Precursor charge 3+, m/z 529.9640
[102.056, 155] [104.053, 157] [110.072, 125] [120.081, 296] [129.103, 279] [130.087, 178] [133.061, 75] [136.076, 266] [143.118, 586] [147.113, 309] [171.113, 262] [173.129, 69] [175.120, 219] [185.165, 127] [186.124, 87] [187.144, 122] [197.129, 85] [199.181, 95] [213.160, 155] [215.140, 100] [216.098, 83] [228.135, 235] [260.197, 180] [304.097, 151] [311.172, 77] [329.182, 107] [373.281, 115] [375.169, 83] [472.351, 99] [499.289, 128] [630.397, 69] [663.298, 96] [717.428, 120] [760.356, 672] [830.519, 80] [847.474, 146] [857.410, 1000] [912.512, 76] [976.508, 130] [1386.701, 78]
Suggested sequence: AVLNTLENNM[+15.9949]VLLK
Match confidence: very strong, 99%
Mods: oxidation on M10 | Formula: C69H122N18O22S | Calculated monoisotopic mass: 1586.8702 Da | Bonds covered: 8 of 13 | Protein: Acetyl-CoA carboxylase, putative (Tb08.10K10.720, Q57YR7) | Residues: 894-907 | Protein's organism: Trypanosoma brucei | Neutral mass: 1586.870 Da | Order taken from the database: A1-V2, L3-T5, N8-M10
Fragment annotation: 147.113 -> y1 | 260.197 -> y2 | 373.281 -> y3 | 187.144 -> y3++ | 472.351 -> y4 | 847.474 -> y7 | 976.508 -> y8 | 171.113 -> b2 | 499.289 -> b5 | 129.103 -> y1-H2O | 130.087 -> y1-NH3 | 912.512 -> y8-CH4SO | 143.118 -> a2 | 311.172 -> int(LNT-H2O) | 329.182 -> int(LNT) | 102.056 -> imm E | 104.053 -> imm M

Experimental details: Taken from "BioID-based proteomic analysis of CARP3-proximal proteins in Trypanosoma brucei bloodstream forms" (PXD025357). Organism(s): Trypanosoma brucei. Sample conditions: material: cells; time: bloodstream form. Digested with trypsin. Instrument | Q Exactive. Where isotope peaks gave a fragment's charge, it was converted to its singly charged m/z.